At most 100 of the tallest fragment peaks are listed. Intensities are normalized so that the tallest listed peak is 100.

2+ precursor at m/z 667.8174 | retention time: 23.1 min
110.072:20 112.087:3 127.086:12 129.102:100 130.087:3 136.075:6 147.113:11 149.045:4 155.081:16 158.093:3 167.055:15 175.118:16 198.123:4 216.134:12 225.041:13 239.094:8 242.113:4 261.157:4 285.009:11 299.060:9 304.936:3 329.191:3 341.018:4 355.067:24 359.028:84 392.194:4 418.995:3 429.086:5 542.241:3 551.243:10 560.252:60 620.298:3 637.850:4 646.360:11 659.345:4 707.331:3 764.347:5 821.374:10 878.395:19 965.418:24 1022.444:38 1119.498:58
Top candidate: SKPGSGGGSAGMWR
Match confidence: 0.99
Mods: none; Chemical formula: C55H87N19O18S; Calculated monoisotopic mass: 1333.6197 Da; Precursor mass error: +0.4 ppm; Intensity explained: 46%; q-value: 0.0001; Protein: Protein transport protein Sec61 subunit beta (DPMN_067779, A0A9D4BLM1); Protein's organism: Dreissena polymorpha
Matched peaks:
* 175.12 = y1
* 620.30 = y5
* 707.33 = y6
* 764.35 = y7
* 821.37 = y8
* 878.40 = y9
* 965.42 = y10
* 1022.44 = y11
* 1119.50 = y12
* 560.25 = y12^2+
* 216.13 = b2
* 158.09 = y1-NH3
* 551.24 = y12-H2O^2+
* 198.12 = b2-H2O
* 127.09 = internal PG-CO
* 155.08 = internal PG
* 242.11 = internal PGS
* 112.09 = Imm-R-NH3

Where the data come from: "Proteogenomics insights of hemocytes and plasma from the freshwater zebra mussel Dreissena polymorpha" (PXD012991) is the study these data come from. The biological source of the sample is Dreissena polymorpha. enzyme=trypsin. The data come from Q Exactive.